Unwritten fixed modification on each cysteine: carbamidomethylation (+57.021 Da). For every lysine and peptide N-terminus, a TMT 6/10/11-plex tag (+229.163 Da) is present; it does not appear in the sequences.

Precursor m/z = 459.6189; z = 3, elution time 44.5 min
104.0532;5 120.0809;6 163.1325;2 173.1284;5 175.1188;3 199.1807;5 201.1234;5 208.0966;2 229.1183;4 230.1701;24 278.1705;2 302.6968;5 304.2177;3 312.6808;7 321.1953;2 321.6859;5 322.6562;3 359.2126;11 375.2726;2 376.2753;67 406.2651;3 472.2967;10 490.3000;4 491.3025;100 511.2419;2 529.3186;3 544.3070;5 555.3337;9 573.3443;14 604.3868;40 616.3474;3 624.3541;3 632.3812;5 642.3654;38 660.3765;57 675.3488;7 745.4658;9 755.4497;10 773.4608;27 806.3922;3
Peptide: ELTSLLDK
Reliability: secure, 99%
Mods: only the fixed ones
Monoisotopic mass: 1375.8328 Da
Bond coverage: 7 of 7
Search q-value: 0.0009
Observed mass: 1375.835 Da
Peak identities: y2 (491.3025), y1 (376.2753), b4 (660.3765), y3 (604.3868), b4-H2O (642.3654), b5 (773.4608), tag ion (230.1701), b3 (573.3443), b1 (359.2126), b2 (472.2967), b5-H2O (755.4497), a5 (745.4658), b3-H2O (555.3337), SL internal (201.1234), a4 (632.3812), SL-CO internal (173.1284), y3²⁺ (302.6968), LD internal (229.1183)

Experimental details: Source species: Oceanidesulfovibrio marinus. Conditions of this sample: run type: fraction series; strain: CS1; material: cells. Proteins were digested with trypsin. How were the spectra acquired? On Q Exactive Plus, using HCD.